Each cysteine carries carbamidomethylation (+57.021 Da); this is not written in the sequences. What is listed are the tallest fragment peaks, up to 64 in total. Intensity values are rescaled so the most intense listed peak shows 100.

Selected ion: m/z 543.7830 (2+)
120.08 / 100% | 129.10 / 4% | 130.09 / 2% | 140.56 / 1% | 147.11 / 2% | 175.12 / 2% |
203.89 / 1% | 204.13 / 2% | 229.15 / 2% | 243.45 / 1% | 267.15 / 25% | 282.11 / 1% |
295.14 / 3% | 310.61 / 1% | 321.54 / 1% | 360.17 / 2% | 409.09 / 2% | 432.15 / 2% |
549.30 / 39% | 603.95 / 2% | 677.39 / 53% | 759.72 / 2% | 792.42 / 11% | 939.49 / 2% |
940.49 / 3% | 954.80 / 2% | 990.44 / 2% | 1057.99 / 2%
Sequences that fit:
* FFDPLGLAGK with a sodium ion in place of a proton (+21.982 Da) (unlocalised), probability 0.75
Neutral mass: 1085.551 Da
Assignments: 120.08 is imm(F), 129.10 is y1-H2O, 130.09 is y1-NH3, 147.11 is y1, 204.13 is y2, 267.15 is a2, 295.14 is b2, 432.15 is b3, 792.42 is y8, 939.49 is y9, 940.49 is y9 iso1

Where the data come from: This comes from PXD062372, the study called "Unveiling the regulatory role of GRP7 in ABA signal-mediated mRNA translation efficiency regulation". The specimen is from Arabidopsis thaliana. Conditions of this sample: material: seedlings, 3 days old; strain: Col-0; genotype: pACTIN2::FLAG-eL18y transgenic; extract: anti-FLAG immunoprecipitate; method: in-gel digest, nanoLC-MS/MS Q Exactive. Digestion of the proteins employed trypsin. The spectra were recorded with HCD fragmentation.